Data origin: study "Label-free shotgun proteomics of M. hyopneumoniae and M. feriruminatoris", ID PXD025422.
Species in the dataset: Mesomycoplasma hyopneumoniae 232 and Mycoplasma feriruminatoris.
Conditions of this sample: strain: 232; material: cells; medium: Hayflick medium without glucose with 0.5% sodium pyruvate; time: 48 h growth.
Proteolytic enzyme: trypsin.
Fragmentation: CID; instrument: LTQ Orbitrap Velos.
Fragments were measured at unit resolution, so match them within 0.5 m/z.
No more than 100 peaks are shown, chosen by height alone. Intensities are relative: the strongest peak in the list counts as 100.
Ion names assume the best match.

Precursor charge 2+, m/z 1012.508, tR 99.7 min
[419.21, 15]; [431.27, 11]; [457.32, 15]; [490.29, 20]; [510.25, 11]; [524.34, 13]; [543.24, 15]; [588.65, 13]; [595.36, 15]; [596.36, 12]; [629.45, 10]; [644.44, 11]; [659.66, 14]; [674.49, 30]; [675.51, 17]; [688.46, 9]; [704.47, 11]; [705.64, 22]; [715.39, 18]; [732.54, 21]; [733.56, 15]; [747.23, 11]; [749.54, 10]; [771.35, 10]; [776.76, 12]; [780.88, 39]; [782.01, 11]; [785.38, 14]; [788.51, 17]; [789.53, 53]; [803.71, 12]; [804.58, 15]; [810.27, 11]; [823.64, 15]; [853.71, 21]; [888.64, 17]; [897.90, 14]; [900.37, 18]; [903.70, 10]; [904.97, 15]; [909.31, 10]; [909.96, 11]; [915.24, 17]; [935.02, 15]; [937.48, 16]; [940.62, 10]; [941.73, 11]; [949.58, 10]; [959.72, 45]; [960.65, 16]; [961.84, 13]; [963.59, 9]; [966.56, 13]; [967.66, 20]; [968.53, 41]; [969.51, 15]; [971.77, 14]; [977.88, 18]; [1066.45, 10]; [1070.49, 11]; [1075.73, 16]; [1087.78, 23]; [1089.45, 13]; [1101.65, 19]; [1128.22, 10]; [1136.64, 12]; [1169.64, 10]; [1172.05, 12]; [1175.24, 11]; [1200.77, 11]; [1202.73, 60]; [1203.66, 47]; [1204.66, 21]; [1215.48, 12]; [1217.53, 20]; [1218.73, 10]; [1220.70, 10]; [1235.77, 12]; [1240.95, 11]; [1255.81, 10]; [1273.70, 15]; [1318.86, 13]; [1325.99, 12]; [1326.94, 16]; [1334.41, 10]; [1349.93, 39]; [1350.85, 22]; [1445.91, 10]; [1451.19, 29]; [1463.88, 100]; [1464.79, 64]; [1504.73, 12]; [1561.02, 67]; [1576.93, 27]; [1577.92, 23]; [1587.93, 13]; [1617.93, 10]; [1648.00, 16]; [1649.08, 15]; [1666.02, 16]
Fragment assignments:
y4 490.29
y6 674.49
y7 789.53
y8 888.64
y9 959.72
y10 1087.78
y11 1202.73
y12 1349.93
y13 1463.88
y13^2 732.54
y14 1576.93
y15 1648.00
b8 937.48
b10 1136.64
b11 1235.77
b4-NH3 431.27
b7-H2O 804.58
b15-H2O 1617.93
y9 13C 960.65
y11 13C 1203.66
y12 13C 1350.85
y13 13C 1464.79
y14 13C 1577.92
y15 13C 1649.08
Ranked matches: {"FN(deam)NAINFDQAVDALTIEK": "65%", "FNN(deam)AINFDQAVDALTIEK": "25%", "FNNAIN(deam)FDQAVDALTIEK": "10%"}
Too few site-determining ions to place the modification firmly.
Observed mass: 2023.001 Da